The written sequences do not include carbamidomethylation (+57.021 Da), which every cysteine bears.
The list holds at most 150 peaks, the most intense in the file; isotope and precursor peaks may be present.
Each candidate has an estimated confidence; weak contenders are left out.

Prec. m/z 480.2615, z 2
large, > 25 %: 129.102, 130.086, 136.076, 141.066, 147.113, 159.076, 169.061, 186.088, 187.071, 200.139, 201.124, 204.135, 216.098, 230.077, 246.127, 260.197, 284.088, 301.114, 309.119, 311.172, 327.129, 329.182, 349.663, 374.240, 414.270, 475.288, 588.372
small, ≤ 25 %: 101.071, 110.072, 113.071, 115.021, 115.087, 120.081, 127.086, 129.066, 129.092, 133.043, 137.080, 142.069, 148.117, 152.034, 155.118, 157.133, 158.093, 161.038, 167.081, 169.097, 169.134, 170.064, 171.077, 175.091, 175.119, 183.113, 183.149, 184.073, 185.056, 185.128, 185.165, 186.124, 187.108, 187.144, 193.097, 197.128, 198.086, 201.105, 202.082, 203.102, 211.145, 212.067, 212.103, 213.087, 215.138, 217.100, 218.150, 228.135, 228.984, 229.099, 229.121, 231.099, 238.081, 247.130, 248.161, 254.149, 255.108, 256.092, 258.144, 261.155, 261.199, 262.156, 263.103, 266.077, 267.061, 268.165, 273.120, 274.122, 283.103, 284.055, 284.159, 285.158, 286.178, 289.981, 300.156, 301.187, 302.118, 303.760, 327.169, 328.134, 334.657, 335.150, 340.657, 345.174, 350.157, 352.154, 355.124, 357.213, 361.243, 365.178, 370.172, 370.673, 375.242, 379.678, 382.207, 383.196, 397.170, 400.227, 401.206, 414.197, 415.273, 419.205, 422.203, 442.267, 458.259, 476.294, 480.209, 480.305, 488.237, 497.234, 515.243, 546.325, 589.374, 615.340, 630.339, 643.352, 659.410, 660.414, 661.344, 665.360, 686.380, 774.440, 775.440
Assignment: ANDAITNIK, probability 0.99
Calculated monoisotopic mass: 958.5084 Da | Error: +0.1 ppm | Source protein: Apolipoprotein lipid transfer particle (Apoltp, Q7KTG2) | Species: Drosophila melanogaster | Order not shown by the fragments: A1-N2
Interpreted peaks: 475.29 is y4, 129.10 is y1-H2O, 147.11 is y1, 301.11 is b3, 186.09 is b2, 169.06 is b2-NH3, 284.09 is b3-NH3, 588.37 is y5, 260.20 is y2, 130.09 is y1-NH3, 329.18 is int ITN, 374.24 is y3, 311.17 is int ITN-H2O, 476.29 is y4 isotope, 300.16 is int DAI, 158.09 is a2, 774.44 is y7, 357.21 is y3-NH3, 659.41 is y6, 589.37 is y5 isotope, 775.44 is y7 isotope, 355.12 is b4-NH3, 273.12 is a3, 283.10 is b3-H2O, 660.41 is y6 isotope, 414.20 is int NDAI, 302.12 is b3 isotope, 458.26 is y4-NH3, 375.24 is y3 isotope, 442.27 is int ITNI, 261.20 is y2 isotope, 286.18 is y5-NH3++, 148.12 is y1 isotope, 170.06 is b2-NH3 isotope, 401.21 is int DAIT

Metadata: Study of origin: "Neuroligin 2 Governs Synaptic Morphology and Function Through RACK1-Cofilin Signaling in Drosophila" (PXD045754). The sample comes from Drosophila melanogaster. The sample: extract: affinity pull-down. Enzyme: trypsin. MS instrument: Q Exactive | fragmentation: HCD.